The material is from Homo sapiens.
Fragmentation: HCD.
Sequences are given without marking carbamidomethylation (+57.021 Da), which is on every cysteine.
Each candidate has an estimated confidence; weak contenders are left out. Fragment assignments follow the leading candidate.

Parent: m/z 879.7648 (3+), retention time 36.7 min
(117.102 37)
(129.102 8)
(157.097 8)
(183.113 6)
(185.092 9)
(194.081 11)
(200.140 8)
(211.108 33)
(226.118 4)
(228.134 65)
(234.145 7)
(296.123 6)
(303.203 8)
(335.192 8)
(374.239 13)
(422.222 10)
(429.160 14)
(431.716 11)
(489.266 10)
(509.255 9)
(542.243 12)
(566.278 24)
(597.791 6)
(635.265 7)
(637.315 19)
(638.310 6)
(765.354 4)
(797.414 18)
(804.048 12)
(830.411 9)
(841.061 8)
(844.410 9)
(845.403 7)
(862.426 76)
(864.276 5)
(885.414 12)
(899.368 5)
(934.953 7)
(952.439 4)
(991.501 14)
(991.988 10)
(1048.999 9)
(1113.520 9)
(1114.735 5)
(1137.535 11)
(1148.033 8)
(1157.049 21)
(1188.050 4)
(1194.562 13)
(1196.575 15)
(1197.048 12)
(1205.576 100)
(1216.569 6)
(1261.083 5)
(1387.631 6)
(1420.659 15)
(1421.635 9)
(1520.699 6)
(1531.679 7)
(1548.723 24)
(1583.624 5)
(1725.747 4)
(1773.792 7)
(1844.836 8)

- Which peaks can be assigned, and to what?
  {"234.145": "y2", "335.192": "y3", "422.222": "y4", "509.255": "y5", "566.278": "y6", "637.315": "y7", "862.426": "y9", "431.716": "y9 2+", "1216.569": "y12", "1387.631": "y14", "885.414": "y17 2+", "934.953": "y18 2+", "991.501": "y19 2+", "1048.999": "y20 2+", "1113.520": "y21 2+", "1157.049": "y22 2+", "1205.576": "y23 2+", "804.048": "y23 3+", "228.134": "b2", "129.102": "y1-H2O", "844.410": "y9-H2O", "845.403": "y9-NH3", "1148.033": "y22-H2O 2+", "1196.575": "y23-H2O 2+", "1197.048": "y23-NH3 2+", "1261.083": "y24-NH3 2+", "211.108": "b2-NH3", "991.988": "b18-H2O 2+", "200.140": "a2", "157.097": "internal-PS-CO", "185.092": "internal-PS", "226.118": "internal-QP", "429.160": "internal-PSED", "542.243": "internal-PSEDI"}

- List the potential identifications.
  * VQPSEDIVRPENGPEQPQAGSSTSK: 99%